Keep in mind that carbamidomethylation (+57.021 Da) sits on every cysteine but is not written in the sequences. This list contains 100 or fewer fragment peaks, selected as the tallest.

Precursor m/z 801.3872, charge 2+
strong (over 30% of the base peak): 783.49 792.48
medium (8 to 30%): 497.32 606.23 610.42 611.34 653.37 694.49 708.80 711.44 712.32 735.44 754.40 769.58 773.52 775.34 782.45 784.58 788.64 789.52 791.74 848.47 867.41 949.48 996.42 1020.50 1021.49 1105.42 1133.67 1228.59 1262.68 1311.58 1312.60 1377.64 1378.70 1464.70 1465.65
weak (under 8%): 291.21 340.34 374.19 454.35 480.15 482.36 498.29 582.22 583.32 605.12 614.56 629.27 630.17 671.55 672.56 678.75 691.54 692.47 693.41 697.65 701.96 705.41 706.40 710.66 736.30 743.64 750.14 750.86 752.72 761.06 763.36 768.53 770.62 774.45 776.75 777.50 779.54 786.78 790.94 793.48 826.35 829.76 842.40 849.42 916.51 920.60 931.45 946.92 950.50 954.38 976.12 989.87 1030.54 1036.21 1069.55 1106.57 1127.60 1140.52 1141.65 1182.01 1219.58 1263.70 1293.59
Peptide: HSDELATLESLDSGK
Estimated confidence: 0.80
Other possibilities: HSDEIATLESLDSGK, 0.20
These differ only by I and L, which have the same mass.
Neutral mass: 1600.760 Da
Assigned peaks (first sequence):
  792.48 prec-H2O^2
  1020.50 y10
  735.44 y7
  949.48 y9
  1262.68 y12
  1311.58 b12
  606.23 y6
  1377.64 y13
  867.41 b8
  1464.70 y14
  1378.70 y13 13C
  653.37 b6
  1133.67 y11
  1312.60 b12 13C
  754.40 b7
  1465.65 y14 13C
  1021.49 y10 13C
  996.42 b9
  848.47 y8
  1263.70 y12 13C
  291.21 y3
  582.22 b5
  931.45 y9-H2O
  950.50 y9 13C
  1293.59 b12-H2O

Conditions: Source organism: Ceratopteris richardii. Experimental condition: run type: fraction series; material: frond extract; extract: native extract, size exclusion chromatography. The protein sample was treated with trypsin for digestion. The instrument used was Orbitrap Fusion. The fragment scans are low resolution (about ±0.5 m/z).